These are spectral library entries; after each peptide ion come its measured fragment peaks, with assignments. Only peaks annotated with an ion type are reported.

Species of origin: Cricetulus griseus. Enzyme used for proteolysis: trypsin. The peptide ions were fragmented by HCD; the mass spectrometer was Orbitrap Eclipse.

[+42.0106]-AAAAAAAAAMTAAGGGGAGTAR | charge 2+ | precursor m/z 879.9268
175.119 20 y1
186.087 17 AGG internal
200.103 11 AAG internal
256.130 28 b3
285.156 28 AAAA internal
327.167 67 b4
398.203 89 b5
469.239 100 b6
532.280 14 y6
540.278 94 b7
589.307 15 y7
611.314 96 b8
646.326 25 y8
682.351 67 b9
703.346 97 y9
774.382 60 y10
813.394 11 b10
845.429 59 y11
946.465 63 y12
967.458 16 b12-H2O
1060.469 15 y13-NH3
1077.507 65 y13
1148.551 70 y14
1219.572 67 y15
1273.571 31 y16-NH3
1290.627 33 y16
1343.629 10 y17-H2O
1361.668 21 y17
Assignment confidence: very high, 99%

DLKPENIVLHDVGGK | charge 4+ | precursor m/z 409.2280
185.164 25 IV-CO internal
187.108 9 y2-NH3
199.108 12 PE-CO internal
201.123 100 a2
213.160 9 IV internal
226.155 8 KP internal
227.103 11 PE internal
229.118 9 b2
251.149 8 LH internal
253.093 8 HD internal
261.155 10 y3
306.658 49 y6²⁺
341.145 10 PEN internal
360.223 19 y4
363.199 58 y7²⁺
366.177 7 LHD internal
412.734 32 y8²⁺
465.246 7 VLHD internal
469.266 28 y13³⁺
475.246 24 y5
583.310 10 b5
612.309 43 y6
630.835 9 y12-NH3²⁺
639.346 12 y12²⁺
697.351 18 b6
725.395 24 y7
824.464 9 y8
Assignment confidence: very high, 99%

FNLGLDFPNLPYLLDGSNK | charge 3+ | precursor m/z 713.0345
212.103 35 PN internal
233.128 14 PY-CO internal
261.122 18 PY internal
262.120 28 b2
286.140 10 GLD internal
375.198 11 b3
399.222 12 LGLD internal
405.209 27 y4
503.764 24 y9²⁺
520.235 12 y5
633.319 36 y6
746.402 43 y7
790.378 20 b7-NH3
909.467 40 y8
1006.511 100 y9
1018.511 26 b9
Assignment confidence: very high, 99%

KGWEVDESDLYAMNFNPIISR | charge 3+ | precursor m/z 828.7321
175.119 18 y1
201.123 11 IS internal
229.118 21 EV internal
262.119 12 NF internal
262.151 25 y2
293.191 10 y5²⁺
317.127 12 AMN internal
375.235 13 y3
523.725 10 b9²⁺
580.268 15 b10²⁺
585.370 75 y5
600.317 18 b5
661.800 11 b11²⁺
697.316 13 b12²⁺
699.416 62 y6
715.345 13 b6
844.393 10 b7
846.485 55 y7
941.416 21 b16-H2O²⁺
960.519 67 y8
1046.449 74 b9
1074.549 17 y9-NH3
1091.560 52 y9
1145.587 34 y10-NH3
1159.525 100 b10
1162.614 27 y10
1322.591 26 b11
1325.672 15 y11
1393.630 23 b12
Assignment confidence: very high, 99%